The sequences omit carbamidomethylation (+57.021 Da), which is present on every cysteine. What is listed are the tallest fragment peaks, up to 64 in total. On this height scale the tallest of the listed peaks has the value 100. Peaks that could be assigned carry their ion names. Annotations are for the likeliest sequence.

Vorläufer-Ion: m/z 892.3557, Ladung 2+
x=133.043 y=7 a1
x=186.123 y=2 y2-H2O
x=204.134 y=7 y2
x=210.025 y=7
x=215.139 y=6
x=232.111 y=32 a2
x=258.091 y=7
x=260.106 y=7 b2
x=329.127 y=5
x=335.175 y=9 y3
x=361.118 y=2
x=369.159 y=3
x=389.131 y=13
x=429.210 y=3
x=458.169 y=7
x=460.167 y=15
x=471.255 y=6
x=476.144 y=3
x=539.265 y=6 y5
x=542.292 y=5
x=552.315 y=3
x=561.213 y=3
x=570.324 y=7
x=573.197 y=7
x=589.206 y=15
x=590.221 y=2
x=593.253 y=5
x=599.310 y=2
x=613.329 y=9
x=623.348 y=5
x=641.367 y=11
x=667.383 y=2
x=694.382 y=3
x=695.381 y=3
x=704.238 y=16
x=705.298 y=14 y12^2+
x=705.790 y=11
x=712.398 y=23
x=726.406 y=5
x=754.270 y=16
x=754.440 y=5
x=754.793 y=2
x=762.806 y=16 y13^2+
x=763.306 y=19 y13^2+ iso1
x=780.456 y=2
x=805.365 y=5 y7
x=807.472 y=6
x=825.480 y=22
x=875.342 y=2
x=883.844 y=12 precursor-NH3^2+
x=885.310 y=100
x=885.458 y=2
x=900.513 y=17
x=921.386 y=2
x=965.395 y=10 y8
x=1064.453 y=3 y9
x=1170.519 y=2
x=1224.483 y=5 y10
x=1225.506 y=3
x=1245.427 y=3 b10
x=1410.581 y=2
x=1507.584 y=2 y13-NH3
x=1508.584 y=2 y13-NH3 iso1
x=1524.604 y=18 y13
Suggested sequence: CVN(deam)GQCVCHEGFMGK
Certainty: 80%
Other possibilities: CVNGQ(deam)CVCHEGFMGK [15%]
These differ only in where the modification sits.
From protein: Tenascin (TNC, P24821)
Protein positions: 542-556
Species: Homo sapiens

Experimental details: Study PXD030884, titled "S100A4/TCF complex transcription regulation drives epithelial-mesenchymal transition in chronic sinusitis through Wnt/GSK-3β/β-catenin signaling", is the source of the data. The sample was obtained from Homo sapiens. Label-free proteomic comparison of nasal mucosal tissue from patients with chronic rhinosinusitis and matched non-CRS control subjects, to find differentially expressed proteins linked to epithelial-mesenchymal transition. Only one CRS patient run is present in this deposit. Conditions of this sample: material: nasal mucosa tissue; clinical group: chronic rhinosinusitis. Proteins were proteolysed with trypsin. Spectra were recorded on Q Exactive HF using HCD fragmentation.